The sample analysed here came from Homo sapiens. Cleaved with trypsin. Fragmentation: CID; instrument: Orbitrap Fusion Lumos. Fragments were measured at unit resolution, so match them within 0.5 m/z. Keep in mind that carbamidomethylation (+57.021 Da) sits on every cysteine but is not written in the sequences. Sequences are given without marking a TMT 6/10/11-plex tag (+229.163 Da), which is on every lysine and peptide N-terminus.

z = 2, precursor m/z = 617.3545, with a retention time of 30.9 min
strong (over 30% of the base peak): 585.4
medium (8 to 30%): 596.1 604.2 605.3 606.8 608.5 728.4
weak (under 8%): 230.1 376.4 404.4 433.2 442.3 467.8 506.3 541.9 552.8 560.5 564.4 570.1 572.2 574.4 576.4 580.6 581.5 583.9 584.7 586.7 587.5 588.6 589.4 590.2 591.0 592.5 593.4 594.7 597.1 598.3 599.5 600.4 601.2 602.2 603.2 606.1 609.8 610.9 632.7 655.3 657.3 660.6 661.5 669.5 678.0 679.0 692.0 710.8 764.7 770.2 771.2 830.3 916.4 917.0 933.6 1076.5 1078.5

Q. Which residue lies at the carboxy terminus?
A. K, lysine.

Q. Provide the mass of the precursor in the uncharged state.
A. The neutral mass is 1232.694 Da, from (m/z − 1.00728) × 2.

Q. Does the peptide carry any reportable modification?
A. Yes, list oxidation on M1.

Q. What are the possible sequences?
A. {"M[+15.9949]EPPASK": "90%"}

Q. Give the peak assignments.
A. y1 at 376.4, y5 at 728.4, b2 at 506.3, b3 at 603.2, b3-H2O at 585.4, parent-H2O++ at 608.5

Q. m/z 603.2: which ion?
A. Assignment for m/z 603.2: b3, i.e. the first 3 residues (MEP), charge 1+.